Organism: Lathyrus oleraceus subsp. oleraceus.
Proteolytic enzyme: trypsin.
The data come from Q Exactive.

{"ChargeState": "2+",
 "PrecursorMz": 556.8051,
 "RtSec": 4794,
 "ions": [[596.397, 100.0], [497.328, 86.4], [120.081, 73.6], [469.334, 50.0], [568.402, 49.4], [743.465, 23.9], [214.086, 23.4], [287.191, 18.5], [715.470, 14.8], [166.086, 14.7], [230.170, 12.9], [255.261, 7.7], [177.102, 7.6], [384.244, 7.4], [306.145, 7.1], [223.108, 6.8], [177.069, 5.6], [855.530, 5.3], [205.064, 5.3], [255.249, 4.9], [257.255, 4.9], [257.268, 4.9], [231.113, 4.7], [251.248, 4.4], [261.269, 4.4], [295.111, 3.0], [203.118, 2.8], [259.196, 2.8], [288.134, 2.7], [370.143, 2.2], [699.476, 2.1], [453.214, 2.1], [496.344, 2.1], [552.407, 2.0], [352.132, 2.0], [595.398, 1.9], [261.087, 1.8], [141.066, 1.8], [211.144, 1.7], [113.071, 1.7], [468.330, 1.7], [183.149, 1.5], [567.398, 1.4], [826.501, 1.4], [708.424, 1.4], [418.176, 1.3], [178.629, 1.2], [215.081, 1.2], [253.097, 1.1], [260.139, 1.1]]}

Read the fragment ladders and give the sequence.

Precursor (2+) at m/z 556.8051: neutral mass 1111.596 Da.

Starting from water plus a proton (19.018), the y series reads from the C-terminus:
y1 166.086: +147.068 = F
y2 223.108: +57.022 = G
y3 370.143: +147.035 = M(+15.99)
Step from the final y ion to the whole peptide (MH+): 742.46 = a gap, not read here

Series: b; read from: N-terminus; start: a proton (1.007):
b1 287.191: +286.184 = G with the terminal +229.16
b2 384.244: +97.053 = P
b3 497.328: +113.084 = L/I
b4 596.397: +99.069 = V
b5 743.465: +147.068 = F
Between the last b ion and the whole peptide (MH+ - H2O): 351.13 = a gap, not read here

Matched to (tmt)-GPLVFM(ox)GF, 1111.594 Da calc. Caveat: nothing in these steps tells L from I.

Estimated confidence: near certain, 99%
Peak assignments:
- y1, 166.086
- y2, 223.108
- y3, 370.143
- b1, 287.191
- b2, 384.244
- b3, 497.328
- b4, 596.397
- b5, 743.465
- y3-CH4SO, 306.145
- y3-H2O, 352.132
- y4-CH4SO, 453.214
- b6-CH4SO, 826.501
- a1, 259.196
- a3, 469.334
- a4, 568.402
- a5, 715.470
- internal M(ox)G-CO, 177.069
- internal PL-CO, 183.149
- internal M(ox)G, 205.064
- internal PL, 211.144
- internal FM(ox), 295.111
- imm(F), 120.081
- whole tag, 230.170